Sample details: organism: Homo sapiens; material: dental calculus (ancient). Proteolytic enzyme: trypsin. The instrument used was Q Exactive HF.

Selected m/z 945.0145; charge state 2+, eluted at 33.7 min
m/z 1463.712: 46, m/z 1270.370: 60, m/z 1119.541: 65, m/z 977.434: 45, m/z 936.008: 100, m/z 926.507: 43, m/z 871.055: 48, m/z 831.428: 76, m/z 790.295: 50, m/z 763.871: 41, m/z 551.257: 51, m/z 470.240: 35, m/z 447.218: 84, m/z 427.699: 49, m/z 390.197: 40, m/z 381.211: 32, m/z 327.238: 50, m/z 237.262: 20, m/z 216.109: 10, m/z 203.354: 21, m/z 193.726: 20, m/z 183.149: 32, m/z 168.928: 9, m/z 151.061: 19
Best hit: KVVVTKDETTLVEGAGDK, probable
Modifications: none; Chemical formula: C81H141N21O30; Calculated mass: 1888.0153 Da; Precursor mass error: -0.5 ppm; Backbone bonds with an ion: 6 of 17; Residues the ladder does not order: K1-V2, T5-D7, E8-E13, A15-K18
Peaks accounted for: 327.238 [b3]; 390.197 [y4]; 447.218 [y5]; 831.428 [y16++]; 936.008 [precursor-H2O++]; 1119.541 [y11]; 1463.712 [y14]